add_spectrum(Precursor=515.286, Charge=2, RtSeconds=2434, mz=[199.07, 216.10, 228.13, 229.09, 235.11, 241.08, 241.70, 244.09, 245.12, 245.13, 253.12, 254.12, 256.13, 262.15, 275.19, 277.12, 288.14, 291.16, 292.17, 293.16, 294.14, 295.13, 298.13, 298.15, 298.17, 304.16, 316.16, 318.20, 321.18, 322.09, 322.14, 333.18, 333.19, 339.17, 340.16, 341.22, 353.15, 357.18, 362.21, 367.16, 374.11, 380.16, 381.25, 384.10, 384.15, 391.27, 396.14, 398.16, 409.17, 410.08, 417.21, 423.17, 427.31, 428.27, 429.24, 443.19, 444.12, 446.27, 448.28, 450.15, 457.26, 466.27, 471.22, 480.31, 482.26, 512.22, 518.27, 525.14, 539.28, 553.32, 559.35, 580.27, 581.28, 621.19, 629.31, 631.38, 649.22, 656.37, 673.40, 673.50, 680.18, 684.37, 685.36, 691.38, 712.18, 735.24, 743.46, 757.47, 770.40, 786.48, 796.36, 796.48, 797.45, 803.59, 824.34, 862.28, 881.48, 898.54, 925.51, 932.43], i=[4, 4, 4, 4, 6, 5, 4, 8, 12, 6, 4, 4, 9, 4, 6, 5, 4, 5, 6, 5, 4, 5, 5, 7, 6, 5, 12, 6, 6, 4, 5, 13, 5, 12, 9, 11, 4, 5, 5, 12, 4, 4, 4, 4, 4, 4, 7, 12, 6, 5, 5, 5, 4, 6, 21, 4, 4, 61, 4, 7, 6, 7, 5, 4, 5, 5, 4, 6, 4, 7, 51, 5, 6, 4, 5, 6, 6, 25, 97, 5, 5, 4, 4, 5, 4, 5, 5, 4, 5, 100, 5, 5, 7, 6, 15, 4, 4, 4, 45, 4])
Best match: NELNLIASR - 99%
Modified residues: none
Theoretical neutral mass: 1028.5615 Da
Matched intensity: 47%
Cleavages seen: 6 of 8
Order not shown by the fragments: N1-E2, S8-R9
Fragment ions:
m/z 216.10: a_2
m/z 228.13: internal LN
m/z 244.09: b_2
m/z 262.15: y_2
m/z 316.16: y_3-NH3
m/z 333.18: y_3
m/z 339.17: b_3-H2O
m/z 341.22: internal LNL
m/z 357.18: b_3
m/z 429.24: y_4-NH3
m/z 446.27: y_4
m/z 471.22: b_4
m/z 559.35: y_5
m/z 656.37: y_6-NH3
m/z 673.40: y_6
m/z 786.48: y_7

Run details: Enzyme: trypsin. Recorded on timsTOF Pro.